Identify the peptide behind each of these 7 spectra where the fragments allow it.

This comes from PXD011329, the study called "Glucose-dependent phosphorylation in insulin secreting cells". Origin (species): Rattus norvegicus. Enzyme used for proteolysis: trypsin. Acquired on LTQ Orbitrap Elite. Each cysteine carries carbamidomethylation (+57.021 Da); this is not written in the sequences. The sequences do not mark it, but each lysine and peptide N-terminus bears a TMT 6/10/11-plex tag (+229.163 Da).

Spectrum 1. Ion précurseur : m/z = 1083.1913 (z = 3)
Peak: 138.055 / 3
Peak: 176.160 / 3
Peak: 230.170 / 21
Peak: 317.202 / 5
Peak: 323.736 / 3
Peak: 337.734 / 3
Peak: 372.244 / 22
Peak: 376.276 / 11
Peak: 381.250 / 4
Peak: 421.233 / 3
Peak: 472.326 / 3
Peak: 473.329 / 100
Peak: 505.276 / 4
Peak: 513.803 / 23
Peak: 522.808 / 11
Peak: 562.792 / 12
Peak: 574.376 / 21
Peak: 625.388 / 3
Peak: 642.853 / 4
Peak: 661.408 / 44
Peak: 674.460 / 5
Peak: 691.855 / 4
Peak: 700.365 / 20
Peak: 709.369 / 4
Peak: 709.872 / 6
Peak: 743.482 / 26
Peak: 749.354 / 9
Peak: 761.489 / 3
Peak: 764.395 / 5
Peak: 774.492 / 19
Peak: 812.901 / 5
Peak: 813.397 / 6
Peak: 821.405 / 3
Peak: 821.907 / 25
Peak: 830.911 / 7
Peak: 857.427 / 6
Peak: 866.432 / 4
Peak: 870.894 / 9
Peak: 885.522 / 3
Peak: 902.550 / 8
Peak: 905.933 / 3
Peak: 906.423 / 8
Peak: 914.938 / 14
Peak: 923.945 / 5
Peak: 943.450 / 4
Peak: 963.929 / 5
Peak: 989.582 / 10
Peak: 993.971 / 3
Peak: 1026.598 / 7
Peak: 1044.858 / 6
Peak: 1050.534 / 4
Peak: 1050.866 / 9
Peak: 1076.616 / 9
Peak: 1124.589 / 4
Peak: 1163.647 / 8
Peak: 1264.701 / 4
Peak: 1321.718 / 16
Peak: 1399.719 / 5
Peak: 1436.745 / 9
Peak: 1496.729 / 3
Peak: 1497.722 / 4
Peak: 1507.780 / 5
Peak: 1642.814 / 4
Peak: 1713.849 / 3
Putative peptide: SKSPADS(ph)GNDQDAN(deam)GTSSSQLSTPK
ID confidence: 90%
Matched intensity: 84%; Protein's organism: Rattus norvegicus
Ions assigned:
  376.276 y1 +K
  473.329 y2 +P
  574.376 y3 +T
  661.408 y4 +S
  774.492 y5 +L
  902.550 y6 +Q
  989.582 y7 +S
  1076.616 y8 +S
  1163.647 y9 +S
  1264.701 y10 +T
  1321.718 y11 +G
  1436.745 y12 +N(deam)
  1507.780 y13 +A
  317.202 b1 +S
  674.460 b2 +K
  337.734 b2++
  761.489 b3 +S
  381.250 b3++
  522.808 b6++ +PAD
  749.354 b10++
  870.894 b12++ +QD
  963.929 b14++ +AN(deam)
  885.522 y6-NH3
  709.872 y12-H2O++
  743.482 b3-H2O
  372.244 b3-H2O++
  1026.598 b6-H2O
  513.803 b6-H2O++
  642.853 b9-H3PO4++
  1399.719 b10-H3PO4
  700.365 b10-H3PO4++
  764.395 b11-H3PO4++
  1642.814 b12-H3PO4
  821.907 b12-H3PO4++
  1713.849 b13-H3PO4
  857.427 b13-H3PO4++
  914.938 b14-H3PO4++
  943.450 b15-H3PO4++
  993.971 b16-H3PO4++
  1050.534 precursor-H3PO4+++
  230.170 tag ion
  1050.866 precursor-H3PO4+++ iso1

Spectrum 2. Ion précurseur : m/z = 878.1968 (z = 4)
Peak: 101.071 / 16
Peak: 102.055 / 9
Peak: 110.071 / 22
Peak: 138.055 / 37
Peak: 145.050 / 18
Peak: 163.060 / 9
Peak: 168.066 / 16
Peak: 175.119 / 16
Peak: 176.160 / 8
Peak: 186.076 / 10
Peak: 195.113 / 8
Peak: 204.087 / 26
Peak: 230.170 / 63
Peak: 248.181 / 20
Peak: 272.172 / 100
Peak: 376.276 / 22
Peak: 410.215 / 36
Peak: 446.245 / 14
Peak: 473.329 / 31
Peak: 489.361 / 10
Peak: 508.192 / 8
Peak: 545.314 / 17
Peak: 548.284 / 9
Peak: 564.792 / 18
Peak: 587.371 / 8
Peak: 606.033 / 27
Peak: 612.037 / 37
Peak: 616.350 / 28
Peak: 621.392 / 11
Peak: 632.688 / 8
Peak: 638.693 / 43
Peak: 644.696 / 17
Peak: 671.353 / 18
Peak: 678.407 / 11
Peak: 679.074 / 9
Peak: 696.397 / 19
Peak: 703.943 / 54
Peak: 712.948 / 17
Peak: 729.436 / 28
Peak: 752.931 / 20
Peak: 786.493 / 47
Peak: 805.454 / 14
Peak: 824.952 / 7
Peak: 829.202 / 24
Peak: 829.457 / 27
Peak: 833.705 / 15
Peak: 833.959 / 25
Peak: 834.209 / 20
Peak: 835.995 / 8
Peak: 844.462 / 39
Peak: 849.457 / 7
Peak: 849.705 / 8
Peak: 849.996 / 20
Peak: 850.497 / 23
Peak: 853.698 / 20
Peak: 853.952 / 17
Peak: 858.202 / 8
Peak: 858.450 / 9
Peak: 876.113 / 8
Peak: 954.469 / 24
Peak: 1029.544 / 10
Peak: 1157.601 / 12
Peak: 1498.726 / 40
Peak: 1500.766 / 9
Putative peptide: SEVALN(deam)GQQPEDPRS(ph)SPPKS(ph)PAELK
ID confidence: 90%
Matched intensity: 38%; Protein's organism: Rattus norvegicus
Ions assigned:
  376.276 y1 +K
  489.361 y2 +L
  786.493 y5 +PAE
  752.931 y9++
  671.353 y13+++
  446.245 b2 +SE
  545.314 b3 +V
  616.350 b4 +A
  729.436 b5 +L
  844.462 b6 +N(deam)
  1029.544 b8 +GQ
  1157.601 b9 +Q
  1498.726 b12 +PED
  703.943 y9-H3PO4++
  954.469 b16-H3PO4++
  853.698 precursor-H3PO4++++
  508.192 internal-PRS(ph)S
  101.071 imm(Q)
  102.055 imm(E)
  230.170 tag ion
  853.952 precursor-H3PO4++++ iso1

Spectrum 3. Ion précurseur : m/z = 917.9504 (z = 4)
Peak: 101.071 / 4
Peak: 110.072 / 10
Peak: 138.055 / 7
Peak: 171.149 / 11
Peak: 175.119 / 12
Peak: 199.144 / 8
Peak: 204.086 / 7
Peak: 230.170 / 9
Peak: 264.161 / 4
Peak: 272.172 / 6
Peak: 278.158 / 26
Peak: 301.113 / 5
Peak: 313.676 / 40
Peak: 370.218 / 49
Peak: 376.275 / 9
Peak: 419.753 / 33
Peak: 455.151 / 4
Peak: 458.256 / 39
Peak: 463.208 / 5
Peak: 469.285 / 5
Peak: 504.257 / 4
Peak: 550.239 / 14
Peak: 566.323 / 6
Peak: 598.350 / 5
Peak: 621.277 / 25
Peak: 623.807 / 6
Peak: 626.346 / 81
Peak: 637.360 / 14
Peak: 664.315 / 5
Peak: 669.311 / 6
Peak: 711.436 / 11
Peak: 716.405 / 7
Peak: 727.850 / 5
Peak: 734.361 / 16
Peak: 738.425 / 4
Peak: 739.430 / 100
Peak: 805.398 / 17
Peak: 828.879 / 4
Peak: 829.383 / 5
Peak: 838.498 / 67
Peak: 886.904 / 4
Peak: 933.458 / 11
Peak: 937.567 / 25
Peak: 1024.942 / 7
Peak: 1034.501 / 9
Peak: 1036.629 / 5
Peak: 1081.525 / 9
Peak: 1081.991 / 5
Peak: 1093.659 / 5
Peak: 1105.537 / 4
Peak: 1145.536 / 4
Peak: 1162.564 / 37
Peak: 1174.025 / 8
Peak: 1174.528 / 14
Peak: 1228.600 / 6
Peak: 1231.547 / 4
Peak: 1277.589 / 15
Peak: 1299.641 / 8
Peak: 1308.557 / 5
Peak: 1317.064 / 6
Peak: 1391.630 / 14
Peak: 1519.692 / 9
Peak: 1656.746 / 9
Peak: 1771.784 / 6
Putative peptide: NNPAIVVVGNN(deam)GQINYDHQNDGATQALASCQR
ID confidence: 85%
Matched intensity: 69%; Protein's organism: Rattus norvegicus
Ions assigned:
  175.119 y1 +R
  463.208 y3 +CQ
  550.239 y4 +S
  621.277 y5 +A
  734.361 y6 +L
  805.398 y7 +A
  933.458 y8 +Q
  1034.501 y9 +T
  1105.537 y10 +A
  1162.564 y11 +G
  1277.589 y12 +D
  1391.630 y13 +N
  1519.692 y14 +Q
  1656.746 y15 +H
  828.879 y15++
  1771.784 y16 +D
  1024.942 y18++ +NY
  1174.025 y21++ +GQI
  1231.547 y22++ +N(deam)
  1317.064 y24++ +GN
  458.256 b2 +NN
  626.346 b4 +PA
  739.430 b5 +I
  838.498 b6 +V
  937.567 b7 +V
  1036.629 b8 +V
  1093.659 b9 +G
  1308.557 y24-NH3++
  598.350 a4
  711.436 a5
  171.149 internal-VV-CO
  199.144 internal-VV
  301.113 internal-N(deam)GQ
  101.071 imm(Q)
  110.072 imm(H)
  230.170 tag ion
  829.383 y15++ iso1
  1174.528 y21++ iso1

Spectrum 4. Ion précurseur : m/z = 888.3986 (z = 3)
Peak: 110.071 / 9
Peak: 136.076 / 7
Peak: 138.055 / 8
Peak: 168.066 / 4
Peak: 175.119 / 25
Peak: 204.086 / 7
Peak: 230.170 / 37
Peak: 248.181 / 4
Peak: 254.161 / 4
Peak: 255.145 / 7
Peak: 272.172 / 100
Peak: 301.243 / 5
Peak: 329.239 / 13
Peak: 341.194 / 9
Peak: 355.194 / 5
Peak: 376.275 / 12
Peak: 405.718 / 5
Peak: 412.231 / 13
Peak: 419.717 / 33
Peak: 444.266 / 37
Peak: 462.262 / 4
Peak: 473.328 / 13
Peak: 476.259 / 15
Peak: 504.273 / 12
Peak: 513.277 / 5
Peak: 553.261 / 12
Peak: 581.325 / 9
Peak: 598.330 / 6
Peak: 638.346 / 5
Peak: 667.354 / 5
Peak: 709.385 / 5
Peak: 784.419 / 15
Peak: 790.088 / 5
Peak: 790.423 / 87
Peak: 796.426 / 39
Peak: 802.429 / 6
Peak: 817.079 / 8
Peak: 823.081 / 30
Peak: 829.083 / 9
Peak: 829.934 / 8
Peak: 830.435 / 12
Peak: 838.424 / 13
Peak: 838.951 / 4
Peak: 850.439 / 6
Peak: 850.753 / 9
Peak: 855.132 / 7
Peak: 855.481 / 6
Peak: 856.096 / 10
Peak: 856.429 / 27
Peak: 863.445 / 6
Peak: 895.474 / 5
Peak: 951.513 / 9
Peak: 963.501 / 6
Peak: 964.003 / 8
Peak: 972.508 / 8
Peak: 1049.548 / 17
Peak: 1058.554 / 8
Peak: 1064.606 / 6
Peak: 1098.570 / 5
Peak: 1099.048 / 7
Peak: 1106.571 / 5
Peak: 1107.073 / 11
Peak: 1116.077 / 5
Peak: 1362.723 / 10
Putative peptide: VDHGAEIITQS(ph)PS(ph)RSSVAS(ph)PR
ID confidence: 45%
Not ruled out: VDHGAEIITQS(ph)PSRS(ph)SVAS(ph)PR - 35%; VDHGAEIITQS(ph)PSRSS(ph)VAS(ph)PR - 5%
The doubt is over which residue is modified.
Protein's organism: Rattus norvegicus
Ions assigned for the leading candidate:
  175.119 y1 +R
  272.172 y2 +P
  329.239 b1 +V
  444.266 b2 +D
  581.325 b3 +H
  638.346 b4 +G
  709.385 b5 +A
  355.194 b5++
  838.424 b6 +E
  419.717 b6++
  951.513 b7 +I
  476.259 b7++
  254.161 y2-H2O
  255.145 y2-NH3
  341.194 y3-H3PO4
  412.231 y4-H3PO4
  598.330 y6-H3PO4
  553.261 y10-H3PO4++
  1362.723 b11-H3PO4
  301.243 a1
  110.071 imm(H)
  230.170 tag ion

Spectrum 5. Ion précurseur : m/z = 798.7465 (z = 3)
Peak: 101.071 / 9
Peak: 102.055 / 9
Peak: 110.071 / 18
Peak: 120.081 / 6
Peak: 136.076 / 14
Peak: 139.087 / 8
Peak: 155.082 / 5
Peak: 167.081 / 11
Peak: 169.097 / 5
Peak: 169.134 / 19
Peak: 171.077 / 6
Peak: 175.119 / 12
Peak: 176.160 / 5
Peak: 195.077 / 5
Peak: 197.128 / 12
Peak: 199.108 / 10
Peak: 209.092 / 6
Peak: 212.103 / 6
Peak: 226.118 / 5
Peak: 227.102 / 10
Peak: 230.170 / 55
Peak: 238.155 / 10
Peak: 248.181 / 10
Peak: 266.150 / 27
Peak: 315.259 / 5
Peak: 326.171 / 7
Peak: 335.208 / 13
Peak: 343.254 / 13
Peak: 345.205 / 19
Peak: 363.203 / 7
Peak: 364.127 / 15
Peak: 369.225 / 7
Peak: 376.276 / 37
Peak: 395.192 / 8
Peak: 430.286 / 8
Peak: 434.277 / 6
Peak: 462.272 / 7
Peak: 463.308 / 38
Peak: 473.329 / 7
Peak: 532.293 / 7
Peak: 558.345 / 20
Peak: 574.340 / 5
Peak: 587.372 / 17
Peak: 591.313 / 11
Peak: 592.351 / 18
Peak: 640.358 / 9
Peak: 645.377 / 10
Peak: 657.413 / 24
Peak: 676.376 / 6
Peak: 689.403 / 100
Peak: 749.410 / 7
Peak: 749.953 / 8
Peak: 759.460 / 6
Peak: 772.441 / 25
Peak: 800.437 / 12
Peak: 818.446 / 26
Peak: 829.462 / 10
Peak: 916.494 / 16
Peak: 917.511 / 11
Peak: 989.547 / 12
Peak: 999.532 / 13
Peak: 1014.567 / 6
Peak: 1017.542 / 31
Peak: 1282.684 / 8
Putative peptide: LSQVN(deam)GSTPVS(ph)PVEPESK
ID confidence: 90%
Matched intensity: 69%; Protein's organism: Rattus norvegicus
Ions assigned:
  376.276 y1 +K
  463.308 y2 +S
  592.351 y3 +E
  689.403 y4 +P
  345.205 y4++
  818.446 y5 +E
  917.511 y6 +V
  1014.567 y7 +P
  343.254 b1 +L
  430.286 b2 +S
  558.345 b3 +Q
  657.413 b4 +V
  772.441 b5 +N(deam)
  829.462 b6 +G
  916.494 b7 +S
  1017.542 b8 +T
  574.340 y3-H2O
  800.437 y5-H2O
  640.358 y10-H3PO4++
  999.532 b8-H2O
  1282.684 b11-H3PO4
  315.259 a1
  989.547 a8
  169.134 internal-PV-CO
  197.128 internal-PV
  199.108 internal-TP
  209.092 internal-EP-H2O
  227.102 internal-EP
  326.171 internal-PVE
  364.127 internal-PVS(ph)
  101.071 imm(Q)
  102.055 imm(E)
  230.170 tag ion

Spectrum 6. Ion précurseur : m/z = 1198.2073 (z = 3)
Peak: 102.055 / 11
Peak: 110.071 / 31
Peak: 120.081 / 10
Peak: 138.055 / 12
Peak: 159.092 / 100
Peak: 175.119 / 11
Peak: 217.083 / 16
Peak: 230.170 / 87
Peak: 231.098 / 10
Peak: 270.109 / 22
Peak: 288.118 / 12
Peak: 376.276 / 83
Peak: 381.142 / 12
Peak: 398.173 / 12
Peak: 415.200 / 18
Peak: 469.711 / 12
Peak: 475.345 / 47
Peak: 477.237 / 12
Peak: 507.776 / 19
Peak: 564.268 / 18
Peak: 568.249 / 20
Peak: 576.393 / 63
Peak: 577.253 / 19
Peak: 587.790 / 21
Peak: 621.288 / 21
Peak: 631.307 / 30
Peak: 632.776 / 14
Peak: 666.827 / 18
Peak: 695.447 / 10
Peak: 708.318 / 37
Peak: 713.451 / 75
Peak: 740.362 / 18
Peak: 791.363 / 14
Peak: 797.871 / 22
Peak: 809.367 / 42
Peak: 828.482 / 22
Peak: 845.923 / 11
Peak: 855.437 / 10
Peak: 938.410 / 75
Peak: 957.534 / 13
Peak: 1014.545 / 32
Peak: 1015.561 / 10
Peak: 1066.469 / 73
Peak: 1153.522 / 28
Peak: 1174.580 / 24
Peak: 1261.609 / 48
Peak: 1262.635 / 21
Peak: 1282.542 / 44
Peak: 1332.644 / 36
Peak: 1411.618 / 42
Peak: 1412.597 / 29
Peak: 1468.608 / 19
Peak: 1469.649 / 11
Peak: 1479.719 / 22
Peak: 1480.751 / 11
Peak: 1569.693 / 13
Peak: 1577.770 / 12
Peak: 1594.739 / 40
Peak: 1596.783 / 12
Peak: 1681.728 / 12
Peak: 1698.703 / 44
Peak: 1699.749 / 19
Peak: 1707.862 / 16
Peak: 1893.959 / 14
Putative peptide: SCSGSTEQSEEGTEWLDFASCGEDHTVK via the M+1 peak
ID confidence: 99%
Matched intensity: 77%; Protein's organism: Rattus norvegicus
Ions assigned:
  376.276 y1 +K
  475.345 y2 +V
  576.393 y3 +T
  713.451 y4 +H
  828.482 y5 +D
  1014.545 y7 +GE
  507.776 y7++
  1174.580 y8 +C
  587.790 y8++
  1261.609 y9 +S
  631.307 y9++
  1332.644 y10 +A
  666.827 y10++
  1479.719 y11 +F
  740.362 y11++
  1594.739 y12 +D
  797.871 y12++
  477.237 b2 +SC
  564.268 b3 +S
  621.288 b4 +G
  708.318 b5 +S
  809.367 b6 +T
  938.410 b7 +E
  1066.469 b8 +Q
  1282.542 b10 +SE
  1468.608 b12 +EG
  1698.703 b14 +TE
  695.447 y4-H2O
  791.363 b6-H2O
  217.083 internal-SE
  231.098 internal-TE
  270.109 internal-EGT-H2O
  288.118 internal-EGT
  415.200 internal-WLD
  102.055 imm(E)
  110.071 imm(H)
  120.081 imm(F)
  159.092 imm(W)
  230.170 tag ion

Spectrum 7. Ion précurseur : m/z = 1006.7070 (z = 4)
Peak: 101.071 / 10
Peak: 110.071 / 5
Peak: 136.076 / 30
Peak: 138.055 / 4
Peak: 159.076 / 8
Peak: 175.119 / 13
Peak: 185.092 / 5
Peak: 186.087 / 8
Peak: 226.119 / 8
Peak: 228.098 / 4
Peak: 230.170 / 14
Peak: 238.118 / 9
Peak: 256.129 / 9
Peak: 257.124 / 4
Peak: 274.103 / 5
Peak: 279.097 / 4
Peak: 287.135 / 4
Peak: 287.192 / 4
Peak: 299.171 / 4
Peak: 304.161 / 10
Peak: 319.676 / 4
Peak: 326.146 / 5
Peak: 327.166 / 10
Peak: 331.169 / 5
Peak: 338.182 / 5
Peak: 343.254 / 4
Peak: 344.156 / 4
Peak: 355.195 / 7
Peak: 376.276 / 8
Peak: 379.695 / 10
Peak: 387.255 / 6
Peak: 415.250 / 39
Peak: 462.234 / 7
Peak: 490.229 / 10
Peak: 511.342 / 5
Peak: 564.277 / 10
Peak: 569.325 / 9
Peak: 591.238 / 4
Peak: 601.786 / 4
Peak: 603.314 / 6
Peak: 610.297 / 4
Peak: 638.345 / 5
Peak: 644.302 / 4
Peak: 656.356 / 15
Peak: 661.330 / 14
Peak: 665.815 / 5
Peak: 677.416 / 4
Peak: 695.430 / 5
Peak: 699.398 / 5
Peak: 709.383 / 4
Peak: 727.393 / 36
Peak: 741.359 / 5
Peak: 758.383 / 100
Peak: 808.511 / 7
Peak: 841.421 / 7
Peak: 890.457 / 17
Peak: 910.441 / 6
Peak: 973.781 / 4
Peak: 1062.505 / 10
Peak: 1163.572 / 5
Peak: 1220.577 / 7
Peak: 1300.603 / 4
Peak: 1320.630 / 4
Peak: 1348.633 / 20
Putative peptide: GQPGSAYDGTGQPSAAYLSM(ox)SQGAVANANST(ph)PPPYER via the M+1 peak
ID confidence: 65%
Not ruled out: GQPGSAYDGTGQPSAAYLSM(ox)SQGAVANANS(ph)TPPPYER via the M+1 peak - 10%
The doubt is over which residue is modified.
Ions assigned for the leading candidate:
  175.119 y1 +R
  304.161 y2 +E
  564.277 y4 +PY
  661.330 y5 +P
  331.169 y5++
  758.383 y6 +P
  379.695 y6++
  287.192 b1 +G
  415.250 b2 +Q
  569.325 b4 +PG
  656.356 b5 +S
  727.393 b6 +A
  890.457 b7 +Y
  1062.505 b9 +DG
  1220.577 b11 +TG
  1348.633 b12 +Q
  287.135 y2-NH3
  644.302 y5-NH3
  741.359 y6-NH3
  841.421 y7-H3PO4
  638.345 b5-H2O
  709.383 b6-H2O
  387.255 a2
  699.398 a6
  1320.630 a12
  159.076 internal-SA
  185.092 internal-PS
  186.087 internal-GQ
  226.119 internal-QP
  238.118 internal-PSA-H2O
  256.129 internal-PSA
  257.124 internal-QGA
  274.103 internal-DGT
  279.097 internal-YD
  299.171 internal-GAVA
  327.166 internal-PSAA
  344.156 internal-GTGQ
  490.229 internal-PSAAY
  591.238 internal-PGSAYD
  603.314 internal-PSAAYL
  101.071 imm(Q)
  136.076 imm(Y)
  230.170 tag ion